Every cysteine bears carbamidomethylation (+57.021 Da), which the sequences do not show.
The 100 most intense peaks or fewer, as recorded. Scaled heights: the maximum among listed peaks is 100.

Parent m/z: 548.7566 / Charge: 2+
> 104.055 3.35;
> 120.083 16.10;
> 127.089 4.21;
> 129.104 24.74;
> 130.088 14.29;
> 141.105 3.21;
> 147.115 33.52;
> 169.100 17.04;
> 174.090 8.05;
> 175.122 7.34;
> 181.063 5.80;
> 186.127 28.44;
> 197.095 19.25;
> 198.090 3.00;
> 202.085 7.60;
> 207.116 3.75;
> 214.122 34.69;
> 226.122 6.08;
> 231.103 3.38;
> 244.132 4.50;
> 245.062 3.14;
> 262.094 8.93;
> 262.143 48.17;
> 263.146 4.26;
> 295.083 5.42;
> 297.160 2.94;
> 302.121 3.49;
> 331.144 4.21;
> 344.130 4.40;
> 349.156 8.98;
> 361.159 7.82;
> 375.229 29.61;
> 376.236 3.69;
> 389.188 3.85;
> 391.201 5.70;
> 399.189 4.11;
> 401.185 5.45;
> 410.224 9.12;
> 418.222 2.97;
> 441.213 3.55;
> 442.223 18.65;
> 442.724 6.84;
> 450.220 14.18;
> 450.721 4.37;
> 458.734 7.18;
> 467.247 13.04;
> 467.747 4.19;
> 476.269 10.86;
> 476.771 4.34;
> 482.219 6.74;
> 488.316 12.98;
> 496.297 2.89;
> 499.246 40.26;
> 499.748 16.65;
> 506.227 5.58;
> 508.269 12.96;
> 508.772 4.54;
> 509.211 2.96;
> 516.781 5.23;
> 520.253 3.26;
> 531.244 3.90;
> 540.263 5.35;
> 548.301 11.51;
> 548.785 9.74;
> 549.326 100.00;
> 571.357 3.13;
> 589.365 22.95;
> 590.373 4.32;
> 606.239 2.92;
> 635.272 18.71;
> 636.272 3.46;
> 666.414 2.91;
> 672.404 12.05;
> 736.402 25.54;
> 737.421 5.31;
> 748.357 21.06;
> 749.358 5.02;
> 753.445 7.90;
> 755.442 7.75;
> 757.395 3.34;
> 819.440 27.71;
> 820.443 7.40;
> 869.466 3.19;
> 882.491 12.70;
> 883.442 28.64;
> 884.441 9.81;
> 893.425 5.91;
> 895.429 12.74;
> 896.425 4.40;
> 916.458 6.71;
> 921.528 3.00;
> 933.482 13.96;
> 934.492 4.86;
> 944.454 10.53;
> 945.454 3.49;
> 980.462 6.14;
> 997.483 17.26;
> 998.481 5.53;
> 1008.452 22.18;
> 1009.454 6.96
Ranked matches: {"NSFIEDSER": "good"}
Mods: none | Theoretical neutral mass: 1095.4833 Da | Precursor error: +14.0 ppm | Intensity explained: 12% | Bond coverage: 6 of 8 | Source protein: Putative membrane protease (yhaJ, A0A1D2JT79) | Observed mass: 1095.499 Da
Identified fragments: {"175.122": "y1+", "391.201": "y3+", "506.227": "y4+", "635.272": "y5+", "748.357": "y6+", "895.429": "y7+", "202.085": "b2+", "349.156": "b3+", "331.144": "b3-H2O+", "174.090": "a2+", "120.083": "Imm-F", "636.272": "y5+ iso1", "749.358": "y6+ iso1", "896.425": "y7+ iso1"}
Probable co-eluting peptide: VNM(ox)M(ox)TLLDK, charge 2, m/z 548.78; its peaks: y1+ 147.115, b2+ 214.122, y2+ 262.143, b3+ 361.159, y3+ 375.229, y4+ 488.316, y5+ 589.365, y6+ 736.402, y7+ 883.442, y8+ 997.483

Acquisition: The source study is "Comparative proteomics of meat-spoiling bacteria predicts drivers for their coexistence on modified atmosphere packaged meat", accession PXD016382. Sample conditions: material: bacterial cells; medium: meat simulation medium; time: exponential growth phase. Proteolytic enzyme: trypsin. The instrument was Q Exactive HF-X, and the fragmentation method was HCD.